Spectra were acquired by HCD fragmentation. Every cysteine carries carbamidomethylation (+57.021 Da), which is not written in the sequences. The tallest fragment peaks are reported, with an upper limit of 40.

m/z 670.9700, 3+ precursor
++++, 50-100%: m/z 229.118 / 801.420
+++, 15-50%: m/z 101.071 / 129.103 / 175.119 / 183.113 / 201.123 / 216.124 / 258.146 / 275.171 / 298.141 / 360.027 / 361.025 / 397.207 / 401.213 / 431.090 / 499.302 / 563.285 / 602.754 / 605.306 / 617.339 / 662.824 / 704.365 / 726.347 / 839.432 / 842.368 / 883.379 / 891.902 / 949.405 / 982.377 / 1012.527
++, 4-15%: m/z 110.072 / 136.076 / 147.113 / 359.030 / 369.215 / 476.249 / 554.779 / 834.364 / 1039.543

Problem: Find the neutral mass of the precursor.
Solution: 2009.888 Da, obtained as 3 × (m/z − 1.00728).

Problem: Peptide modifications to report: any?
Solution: No, there is none to report.

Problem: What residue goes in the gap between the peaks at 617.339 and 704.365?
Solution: Between the peaks lies a gap of 87.026, matching serine (S), for which the residue mass is 87.032.

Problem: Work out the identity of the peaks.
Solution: 175.119 [y1], 617.339 [y5], 704.365 [y6], 801.420 [y7], 401.213 [y7++], 662.824 [y11++], 842.368 [y14++], 891.902 [y15++], 949.405 [y16++], 229.118 [b2], 883.379 [y15-NH3++], 201.123 [a2], 101.071 [Imm-Q], 110.072 [Imm-H]

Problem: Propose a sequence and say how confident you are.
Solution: LDVEDDHEEQPSNQTVR
Confidence: very strong, 99%

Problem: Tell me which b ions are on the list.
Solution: b2.

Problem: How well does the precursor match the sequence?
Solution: The calculated m/z is 670.9715, so the error is -2.2 ppm.

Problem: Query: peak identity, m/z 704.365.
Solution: Assignment for m/z 704.365: y6, i.e. the last 6 residues (SNQTVR), charge 1+.